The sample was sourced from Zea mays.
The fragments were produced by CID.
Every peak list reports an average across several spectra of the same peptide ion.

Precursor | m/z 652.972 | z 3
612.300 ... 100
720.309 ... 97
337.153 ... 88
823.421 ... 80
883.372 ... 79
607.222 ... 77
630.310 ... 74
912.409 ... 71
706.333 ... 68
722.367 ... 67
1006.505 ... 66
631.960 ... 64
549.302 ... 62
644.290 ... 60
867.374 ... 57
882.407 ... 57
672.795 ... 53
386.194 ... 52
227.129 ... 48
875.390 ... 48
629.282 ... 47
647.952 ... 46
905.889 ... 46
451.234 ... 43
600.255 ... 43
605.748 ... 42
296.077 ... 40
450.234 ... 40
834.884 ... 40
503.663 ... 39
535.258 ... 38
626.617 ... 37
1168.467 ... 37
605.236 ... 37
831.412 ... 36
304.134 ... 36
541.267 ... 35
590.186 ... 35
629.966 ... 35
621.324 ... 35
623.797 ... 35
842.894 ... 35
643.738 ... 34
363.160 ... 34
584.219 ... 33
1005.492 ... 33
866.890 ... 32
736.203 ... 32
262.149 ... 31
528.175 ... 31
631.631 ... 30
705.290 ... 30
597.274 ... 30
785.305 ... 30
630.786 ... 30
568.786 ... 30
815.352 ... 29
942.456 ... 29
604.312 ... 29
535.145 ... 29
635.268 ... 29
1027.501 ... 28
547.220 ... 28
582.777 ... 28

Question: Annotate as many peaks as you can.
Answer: 541.267 y4; 612.300 y5 +A; 912.409 y7 +NW; 629.282 y15+++; 337.153 b3 +AHQ; 450.234 b4 +L; 549.302 b5 +V; 882.407 b8 +M[+15.9949]EG; 905.889 b15++; 386.194 y3-H2O; 631.631 p-CH4SO+++; 631.960 p-CH4SO+++ isotope

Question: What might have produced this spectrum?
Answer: AHQLVM[+15.9949]EGYNWAHEQK
Probability: 0.99